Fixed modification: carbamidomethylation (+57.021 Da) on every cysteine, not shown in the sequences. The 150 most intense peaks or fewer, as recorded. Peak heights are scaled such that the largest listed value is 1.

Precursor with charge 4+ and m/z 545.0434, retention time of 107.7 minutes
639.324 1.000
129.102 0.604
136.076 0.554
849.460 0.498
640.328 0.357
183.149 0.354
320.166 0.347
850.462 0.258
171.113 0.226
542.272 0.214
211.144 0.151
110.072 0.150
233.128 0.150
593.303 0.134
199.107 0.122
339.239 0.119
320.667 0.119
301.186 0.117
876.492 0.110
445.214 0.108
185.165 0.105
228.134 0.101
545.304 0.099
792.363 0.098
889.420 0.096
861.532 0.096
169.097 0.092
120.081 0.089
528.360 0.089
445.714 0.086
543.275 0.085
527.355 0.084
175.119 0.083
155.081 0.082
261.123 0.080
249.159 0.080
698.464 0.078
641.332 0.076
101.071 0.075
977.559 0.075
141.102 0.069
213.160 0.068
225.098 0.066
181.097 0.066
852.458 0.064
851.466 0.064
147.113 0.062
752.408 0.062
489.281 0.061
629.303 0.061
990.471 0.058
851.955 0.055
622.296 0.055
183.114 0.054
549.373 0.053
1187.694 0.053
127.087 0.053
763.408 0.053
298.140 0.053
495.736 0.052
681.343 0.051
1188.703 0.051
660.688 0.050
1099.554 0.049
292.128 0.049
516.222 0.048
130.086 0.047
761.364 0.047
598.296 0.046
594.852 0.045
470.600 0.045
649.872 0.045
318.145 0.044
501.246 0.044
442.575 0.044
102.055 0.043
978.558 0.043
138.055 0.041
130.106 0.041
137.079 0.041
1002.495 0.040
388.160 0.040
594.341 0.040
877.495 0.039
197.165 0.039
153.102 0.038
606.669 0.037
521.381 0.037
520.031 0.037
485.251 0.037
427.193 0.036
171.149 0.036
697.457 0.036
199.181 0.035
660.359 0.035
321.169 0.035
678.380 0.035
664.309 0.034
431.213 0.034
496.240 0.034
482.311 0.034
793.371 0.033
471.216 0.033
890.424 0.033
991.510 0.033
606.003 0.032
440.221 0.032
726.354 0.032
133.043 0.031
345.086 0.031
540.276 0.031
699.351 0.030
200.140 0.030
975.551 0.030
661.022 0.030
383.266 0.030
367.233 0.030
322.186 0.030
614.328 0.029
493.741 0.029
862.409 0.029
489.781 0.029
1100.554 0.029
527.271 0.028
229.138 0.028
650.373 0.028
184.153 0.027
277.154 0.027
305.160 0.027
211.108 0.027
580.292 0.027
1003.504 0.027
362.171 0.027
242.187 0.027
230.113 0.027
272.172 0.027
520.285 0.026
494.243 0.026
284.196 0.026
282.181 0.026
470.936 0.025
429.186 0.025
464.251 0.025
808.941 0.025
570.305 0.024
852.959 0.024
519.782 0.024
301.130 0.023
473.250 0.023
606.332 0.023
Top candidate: TPYLSHYQPIKPLPGYFR
Probability correct: 99%
Modified residues: none | Theoretical neutral mass: 2176.1469 Da | Mass error: -1.1 ppm | Share of listed intensity explained: 62% | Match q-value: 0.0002 | Neutral mass: 2176.144 Da
Peaks accounted for: 639.324: y5; 136.076: immonium Y; 849.460: y7; 640.328: y5 M+1; 183.149: int. PI-CO; 320.166: y5++; 850.462: y7 M+1; 171.113: a2; 542.272: y4; 211.144: int. PI; 110.072: immonium H; 233.128: int. PY-CO; 199.107: b2; 339.239: int. PIK; 320.667: y5++ M+1; 120.081: immonium F; 543.275: y4 M+1; 175.119: y1; 155.081: int. PG; 261.123: int. PY; 249.159: int. YL-CO; 641.332: y5 M+2; 101.071: immonium Q; 977.559: y8; 225.098: int. SH; 181.097: b2-H2O; 852.458: y14++ M+1; 851.466: y7 M+2; 752.408: y6; 489.281: y8++; 990.471: b8; 851.955: y14++; 622.296: y5-NH3; 549.373: int. PIKPL; 1187.694: y10; 127.087: int. PG-CO; 495.736: b8++; 1188.703: y10 M+1; 292.128: int. YQ; 516.222: int. SHYQ; 761.364: int. PYLSHY; 598.296: int. PYLSH; 649.872: y11-NH3++; 318.145: int. PGY; 501.246: int. YLSH; 978.558: y8 M+1; 137.079: immonium Y M+1; 388.160: int. SHY; 606.669: y15+++ M+2; 520.031: y17++++ M+1; 485.251: y3; 660.359: y16+++; 321.169: y5++ M+2; 496.240: b8++ M+1; 606.003: y15+++; 699.351: b6; 322.186: y2; 862.409: b7; 489.781: y8++ M+1; 650.373: y11-NH3++ M+1; 184.153: int. PI-CO M+1; 277.154: int. YL; 305.160: y2-NH3; 362.171: b3; 242.187: int. IK; 520.285: y17++++ M+2; 429.186: int. HYQ; 852.959: y14++ M+2; 519.782: y17++++; 301.130: int. HY; 606.332: y15+++ M+1

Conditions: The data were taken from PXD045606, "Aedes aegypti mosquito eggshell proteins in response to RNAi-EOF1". In terms of species, the sample is from Aedes aegypti aegypti. Conditions of this sample: material: eggshell from mature ovarian follicles; extract: 6 M guanidine hydrochloride extraction, gel band; time: 4 days after blood meal. Enzyme used for proteolysis: trypsin. Measurements were performed with Q Exactive Plus as the instrument.